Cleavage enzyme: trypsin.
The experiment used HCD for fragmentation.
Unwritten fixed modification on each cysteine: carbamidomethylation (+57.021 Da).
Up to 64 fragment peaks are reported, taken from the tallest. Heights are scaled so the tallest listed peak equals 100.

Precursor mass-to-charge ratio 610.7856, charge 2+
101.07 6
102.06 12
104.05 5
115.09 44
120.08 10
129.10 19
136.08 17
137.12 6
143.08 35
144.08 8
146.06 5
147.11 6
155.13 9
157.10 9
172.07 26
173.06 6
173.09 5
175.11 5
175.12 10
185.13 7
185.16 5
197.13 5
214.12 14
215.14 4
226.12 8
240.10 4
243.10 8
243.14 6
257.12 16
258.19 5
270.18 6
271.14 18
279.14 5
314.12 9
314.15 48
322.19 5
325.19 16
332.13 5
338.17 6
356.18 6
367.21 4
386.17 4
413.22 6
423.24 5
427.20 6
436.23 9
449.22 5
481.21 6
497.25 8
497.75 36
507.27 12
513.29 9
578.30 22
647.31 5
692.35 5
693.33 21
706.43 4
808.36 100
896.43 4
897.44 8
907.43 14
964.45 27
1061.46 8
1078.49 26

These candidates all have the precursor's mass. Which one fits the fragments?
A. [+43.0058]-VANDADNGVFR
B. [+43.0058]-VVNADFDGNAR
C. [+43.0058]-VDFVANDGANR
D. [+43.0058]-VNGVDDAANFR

Choose D, [+43.0058]-VNGVDDAANFR. b and y ions that find a matching peak: 5 for A, 3 for B, 3 for C and 14 for D.

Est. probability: 99%
Peak annotations: 115.09 a1; 120.08 imm F; 129.10 internal-GV-CO; 143.08 b1; 144.08 internal-NG-CO; 157.10 internal-GV; 172.07 internal-NG; 175.12 y1; 240.10 b2-NH3; 257.12 b2; 271.14 internal-NGV; 314.15 b3; 322.19 y2; 386.17 internal-NGVD; 413.22 b4; 436.23 y3; 507.27 y4; 578.30 y5; 693.33 y6; 808.36 y7; 907.43 y8; 964.45 y9; 1061.46 y10-NH3; 1078.49 y10